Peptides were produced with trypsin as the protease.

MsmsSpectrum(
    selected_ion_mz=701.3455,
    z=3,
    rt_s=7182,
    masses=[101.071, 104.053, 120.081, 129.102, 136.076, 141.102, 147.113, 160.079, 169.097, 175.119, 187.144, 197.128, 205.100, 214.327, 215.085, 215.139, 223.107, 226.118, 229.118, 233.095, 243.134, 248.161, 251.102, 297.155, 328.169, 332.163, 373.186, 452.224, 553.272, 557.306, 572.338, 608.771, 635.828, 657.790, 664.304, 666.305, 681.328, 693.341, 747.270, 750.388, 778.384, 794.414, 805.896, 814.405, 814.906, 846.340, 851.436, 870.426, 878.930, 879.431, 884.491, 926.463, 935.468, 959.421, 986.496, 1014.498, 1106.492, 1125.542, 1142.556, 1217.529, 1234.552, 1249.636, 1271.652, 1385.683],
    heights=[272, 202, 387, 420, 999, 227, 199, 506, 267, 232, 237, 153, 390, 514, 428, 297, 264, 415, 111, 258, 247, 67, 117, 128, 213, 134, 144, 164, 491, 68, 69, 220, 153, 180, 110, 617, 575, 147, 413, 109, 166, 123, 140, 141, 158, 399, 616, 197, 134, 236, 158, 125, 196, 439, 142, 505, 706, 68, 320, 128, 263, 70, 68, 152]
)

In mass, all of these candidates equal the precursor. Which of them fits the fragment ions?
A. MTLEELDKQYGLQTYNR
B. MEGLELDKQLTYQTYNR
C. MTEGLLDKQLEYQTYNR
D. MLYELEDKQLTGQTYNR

Best fit: A

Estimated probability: 99%
What each peak is:
y(1)	175.119
y(3)	452.224
y(4)	553.272
y(5)	681.328
y(6)	794.414
y(7)	851.436
y(8)	1014.498
y(9)	1142.556
y(10) 2+	635.828
y(11)	1385.683
y(11) 2+	693.341
y(13) 2+	814.405
y(14) 2+	878.930
y(15) 2+	935.468
b(2)	233.095
y(5)-NH3	664.304
y(5)-H2O 2+	332.163
y(13)-NH3 2+	805.896
y(15)-H2O 2+	926.463
b(2)-H2O	215.085
b(3)-H2O	328.169
b(10)-NH3	1234.552
a(2)	205.100
int TL-CO	187.144
int TL-H2O	197.128
int TL	215.139
int LD	229.118
int LE	243.134
imm. Q	101.071
imm. M	104.053
imm. Y	136.076
y(13) 2+ isotope	814.906
y(14) 2+ isotope	879.431